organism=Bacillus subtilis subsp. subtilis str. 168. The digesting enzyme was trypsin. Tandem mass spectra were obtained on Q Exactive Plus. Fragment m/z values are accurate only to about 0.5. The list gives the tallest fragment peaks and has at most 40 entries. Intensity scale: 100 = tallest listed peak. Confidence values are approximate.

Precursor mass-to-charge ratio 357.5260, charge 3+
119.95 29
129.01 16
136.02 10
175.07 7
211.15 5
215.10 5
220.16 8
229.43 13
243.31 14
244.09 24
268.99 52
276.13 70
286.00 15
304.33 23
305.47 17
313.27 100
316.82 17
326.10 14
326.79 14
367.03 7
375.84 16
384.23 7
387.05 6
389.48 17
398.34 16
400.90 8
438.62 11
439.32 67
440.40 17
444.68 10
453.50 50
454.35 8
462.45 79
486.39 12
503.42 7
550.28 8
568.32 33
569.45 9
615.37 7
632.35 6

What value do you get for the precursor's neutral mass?
Mass (neutral) 1069.556 Da, computed as (m/z − 1.00728) × 3.

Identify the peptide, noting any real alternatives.
FKVQEYTR, very strong, 99%

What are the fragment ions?
462.45 (y(7)++); 276.13 (y(2) or b(2)); 439.32 (y(3)); 568.32 (y(4)); 316.82 (b(5)++); 440.40 (y(3) M+1); 398.34 (y(6)++ or b(6)++); 243.31 (b(4)-H2O++); 136.02 (Imm-Y); 569.45 (y(4) M+1); 220.16 (y(3)++); 503.42 (b(4)); 615.37 (b(5)-NH3); 175.07 (y(1)); 632.35 (b(5))

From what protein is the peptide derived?
Small ribosomal subunit protein uS14B (rpsN1, P12878), residues 16 to 23.

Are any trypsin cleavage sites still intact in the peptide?
The missed-cleavage count is 1, with no cut after K2.

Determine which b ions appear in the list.
b4 and b5.